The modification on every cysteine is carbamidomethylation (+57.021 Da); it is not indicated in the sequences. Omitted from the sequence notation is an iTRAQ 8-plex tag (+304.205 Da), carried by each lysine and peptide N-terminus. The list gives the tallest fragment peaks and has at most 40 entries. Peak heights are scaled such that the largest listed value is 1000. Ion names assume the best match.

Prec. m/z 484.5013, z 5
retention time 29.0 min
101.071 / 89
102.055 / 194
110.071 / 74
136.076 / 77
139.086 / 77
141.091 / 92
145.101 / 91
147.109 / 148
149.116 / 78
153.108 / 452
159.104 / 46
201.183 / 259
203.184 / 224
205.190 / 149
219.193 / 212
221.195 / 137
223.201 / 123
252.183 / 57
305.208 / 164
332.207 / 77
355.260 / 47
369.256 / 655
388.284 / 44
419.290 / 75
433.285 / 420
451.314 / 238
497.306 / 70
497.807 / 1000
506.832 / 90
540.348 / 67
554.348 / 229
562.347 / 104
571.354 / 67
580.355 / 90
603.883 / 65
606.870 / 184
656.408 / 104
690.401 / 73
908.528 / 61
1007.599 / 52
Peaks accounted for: immonium Q at 101.071 | immonium E at 102.055 | whole tag at 305.208 | b1^2 at 369.256 | b2^2 at 433.285 | y1 at 451.314 | b3^2 at 497.807 | y3^2 at 506.832 | b4^2 at 554.348 | y2-H2O at 562.347 | y4^2 at 571.354 | y2 at 580.355 | b5^2 at 603.883 | y5^2 at 606.870 | y6^2 at 656.408
Plausible peptides:
#1 KQEIVAEKEK (confidence 99%)
Modifications: only the fixed ones | Chemical formula: C80[13C]28H188N26[15N]4O30 | Calculated mass: 2417.4928 Da | Precursor error: -9.4 ppm | Bond coverage: 9 of 9 | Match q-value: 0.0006 | Neutral mass: 2417.470 Da | Order taken from the database: none

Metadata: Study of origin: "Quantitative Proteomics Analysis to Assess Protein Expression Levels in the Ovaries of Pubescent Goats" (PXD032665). The biological material was derived from Capra hircus. The proteins were cleaved with trypsin. Measurements were performed with Q Exactive HF as the instrument.